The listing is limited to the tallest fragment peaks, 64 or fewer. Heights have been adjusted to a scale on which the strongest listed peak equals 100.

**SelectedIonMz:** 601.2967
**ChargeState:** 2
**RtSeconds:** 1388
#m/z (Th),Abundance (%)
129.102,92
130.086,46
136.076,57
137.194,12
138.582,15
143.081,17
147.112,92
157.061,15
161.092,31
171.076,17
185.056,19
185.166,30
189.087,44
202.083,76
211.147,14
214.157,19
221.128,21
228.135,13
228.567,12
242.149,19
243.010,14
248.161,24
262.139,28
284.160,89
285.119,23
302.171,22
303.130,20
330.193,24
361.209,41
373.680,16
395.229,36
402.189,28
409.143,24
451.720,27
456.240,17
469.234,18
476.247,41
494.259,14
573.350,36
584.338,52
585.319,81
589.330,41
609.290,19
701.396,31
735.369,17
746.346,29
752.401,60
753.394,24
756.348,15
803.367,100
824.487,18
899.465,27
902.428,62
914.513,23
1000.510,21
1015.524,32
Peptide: SNTFYINNTK (very high)
Calculated monoisotopic mass: 1200.5775 Da | Precursor error: +1.1 ppm | Explained intensity: 35% | Backbone bonds with an ion: 7 of 9 | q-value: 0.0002 | Precursor neutral mass: 1200.579 Da
Annotation:
147.112: y1
248.161: y2
476.247: y4
589.330: y5
752.401: y6
899.465: y7
1000.510: y8
202.083: b2
303.130: b3
129.102: y1-H2O
130.086: y1-NH3
735.369: y6-NH3
185.056: b2-NH3
285.119: b3-H2O
136.076: imm(Y)

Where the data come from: Sample conditions: organism: Plasmodium falciparum. Proteins were proteolysed with trypsin. Fragmentation | HCD.